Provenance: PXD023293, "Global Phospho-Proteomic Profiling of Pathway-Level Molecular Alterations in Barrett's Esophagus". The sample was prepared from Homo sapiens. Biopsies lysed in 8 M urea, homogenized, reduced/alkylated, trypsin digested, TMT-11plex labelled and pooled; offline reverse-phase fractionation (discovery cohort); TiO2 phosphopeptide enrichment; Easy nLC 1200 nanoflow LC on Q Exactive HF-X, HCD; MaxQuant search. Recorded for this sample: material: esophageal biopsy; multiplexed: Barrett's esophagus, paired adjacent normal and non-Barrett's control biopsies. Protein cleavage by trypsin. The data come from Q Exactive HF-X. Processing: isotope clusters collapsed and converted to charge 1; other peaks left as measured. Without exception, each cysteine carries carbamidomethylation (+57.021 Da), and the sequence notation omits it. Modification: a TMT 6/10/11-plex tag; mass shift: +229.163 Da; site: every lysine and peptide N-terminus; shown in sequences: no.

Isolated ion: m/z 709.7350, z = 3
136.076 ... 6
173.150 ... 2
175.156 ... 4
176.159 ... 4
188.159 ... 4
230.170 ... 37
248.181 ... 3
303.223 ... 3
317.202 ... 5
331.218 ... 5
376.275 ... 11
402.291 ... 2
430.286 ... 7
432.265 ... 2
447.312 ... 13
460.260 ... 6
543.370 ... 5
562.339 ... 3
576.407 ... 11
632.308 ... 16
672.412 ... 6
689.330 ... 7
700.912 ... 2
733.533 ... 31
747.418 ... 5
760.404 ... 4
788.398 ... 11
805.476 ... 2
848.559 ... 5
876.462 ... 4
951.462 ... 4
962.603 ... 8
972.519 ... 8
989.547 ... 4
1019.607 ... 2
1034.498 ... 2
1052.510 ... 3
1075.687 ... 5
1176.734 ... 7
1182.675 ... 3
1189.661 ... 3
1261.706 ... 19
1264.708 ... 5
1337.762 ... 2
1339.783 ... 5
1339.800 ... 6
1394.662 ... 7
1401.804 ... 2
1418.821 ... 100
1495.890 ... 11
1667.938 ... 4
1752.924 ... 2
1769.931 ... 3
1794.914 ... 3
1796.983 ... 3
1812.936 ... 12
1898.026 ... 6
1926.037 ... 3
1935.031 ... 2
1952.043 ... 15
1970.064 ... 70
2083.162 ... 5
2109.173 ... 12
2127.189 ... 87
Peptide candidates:
* TEGDGVYTLNDKK (99%)
Modified residues: only the fixed ones
Molecular formula: C85[13C]12H158N19[15N]3O30
Explained intensity: 45%
Bond coverage: 11 of 12
Residues whose order the peaks leave open: G3-D4
Fragment matches:
- 2127.19: prec
- 230.17: whole tag
- 733.53: y2
- 632.31: b4
- 1495.89: y9
- 376.28: y1
- 788.40: b6
- 962.60: y4
- 689.33: b5
- 1394.66: b11
- 1176.73: y6
- 136.08: Y immonium
- 1339.80: y7
- 460.26: b2
- 1075.69: y5
- 331.22: b1
- 848.56: y3
- 951.46: b7
- 1667.94: y11
- 760.40: a6
- 876.46: b12²⁺
- 1796.98: y12
- 1052.51: b8
- 303.22: a1
- 1034.50: b8-H2O
- 432.27: a2